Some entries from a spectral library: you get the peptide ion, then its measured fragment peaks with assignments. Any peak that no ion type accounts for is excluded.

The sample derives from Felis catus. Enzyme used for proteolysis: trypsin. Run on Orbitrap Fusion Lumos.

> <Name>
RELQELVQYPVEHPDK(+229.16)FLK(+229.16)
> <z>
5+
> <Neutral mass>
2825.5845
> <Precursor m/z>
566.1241
|| MZ || INTENSITY % || annotation ||
|| 101.07 || 8 || immonium Q ||
|| 110.07 || 15 || immonium H ||
|| 120.08 || 30 || immonium F ||
|| 136.08 || 22 || immonium Y ||
|| 169.13 || 12 || int PV-CO ||
|| 197.13 || 10 || int PV ||
|| 230.17 || 27 || whole tag ||
|| 267.11 || 10 || int EH ||
|| 326.17 || 12 || int PVE ||
|| 376.28 || 36 || y1 ||
|| 399.24 || 15 || b3 ||
|| 448.28 || 13 || y7³⁺ ||
|| 489.36 || 13 || y2 ||
|| 497.35 || 17 || y4²⁺ ||
|| 527.29 || 23 || b4 ||
|| 554.86 || 14 || y5²⁺ ||
|| 556.67 || 46 || y10³⁺ ||
|| 603.39 || 100 || y6²⁺ ||
|| 611.02 || 8 || y11³⁺ ||
|| 628.34 || 27 || a5 ||
|| 636.43 || 10 || y3 ||
|| 653.71 || 9 || y12³⁺ ||
|| 656.34 || 68 || b5 ||
|| 671.92 || 25 || y7²⁺ ||
|| 736.44 || 9 || y8²⁺ ||
|| 741.43 || 13 || a6 ||
|| 769.42 || 33 || b6 ||
|| 834.50 || 44 || y10²⁺ ||
|| 1205.76 || 9 || y6 ||
Reliability: 99%

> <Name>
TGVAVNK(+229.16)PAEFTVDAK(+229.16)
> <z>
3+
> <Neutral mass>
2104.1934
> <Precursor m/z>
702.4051
|| MZ || INTENSITY % || annotation ||
|| 143.12 || 8 || int VA-CO ||
|| 159.08 || 23 || b2 ||
|| 169.10 || 10 || int PA ||
|| 171.11 || 10 || int VA ||
|| 228.13 || 7 || int GVA ||
|| 230.17 || 86 || whole tag ||
|| 258.14 || 51 || b3 ||
|| 298.14 || 18 || int PAE ||
|| 311.17 || 10 || b4-H2O ||
|| 329.18 || 34 || b4 ||
|| 376.27 || 31 || y1 ||
|| 447.31 || 100 || y2 ||
|| 472.31 || 47 || int NK(+229.16) ||
|| 562.34 || 87 || y3 ||
|| 571.38 || 17 || int VNK(+229.16) ||
|| 640.40 || 7 || int NK(+229.16)PA ||
|| 642.41 || 32 || int AVNK(+229.16) ||
|| 661.41 || 41 || y4 ||
|| 762.45 || 44 || y5 ||
|| 782.46 || 18 || y10²⁺ ||
|| 839.48 || 42 || y11²⁺ ||
|| 889.01 || 27 || y12²⁺ ||
|| 899.55 || 24 || b7 ||
|| 909.52 || 30 || y6 ||
|| 924.53 || 26 || y13²⁺ ||
|| 1038.56 || 13 || y7 ||
|| 1109.60 || 9 || y8 ||
|| 1188.64 || 7 || y9-H2O ||
|| 1206.65 || 57 || y9 ||
Reliability: 99%

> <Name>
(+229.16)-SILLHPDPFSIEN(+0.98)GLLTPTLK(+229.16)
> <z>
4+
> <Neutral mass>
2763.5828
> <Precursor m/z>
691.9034
|| MZ || INTENSITY % || annotation ||
|| 199.11 || 12 || int TP ||
|| 344.23 || 25 || y4²⁺ ||
|| 376.27 || 38 || y1 ||
|| 489.36 || 35 || y2 ||
|| 503.30 || 34 || b7²⁺ ||
|| 543.37 || 25 || b3 ||
|| 590.41 || 35 || y3 ||
|| 625.36 || 18 || b9²⁺ ||
|| 656.45 || 46 || b4 ||
|| 659.87 || 25 || b10-H2O²⁺ ||
|| 660.37 || 28 || b10-H2O²⁺+i ||
|| 668.88 || 14 || b10²⁺ ||
|| 669.38 || 16 || b10²⁺+i ||
|| 687.46 || 100 || y4 ||
|| 716.41 || 16 || b11-H2O²⁺ ||
|| 716.91 || 19 || b11-H2O²⁺+i ||
|| 788.51 || 16 || y5 ||
|| 789.94 || 25 || b12²⁺ ||
|| 790.44 || 43 || b12²⁺+i ||
|| 793.51 || 32 || b5 ||
|| 875.96 || 34 || b14²⁺ ||
|| 932.50 || 11 || b15²⁺ ||
|| 1005.59 || 20 || b7 ||
Reliability: 95%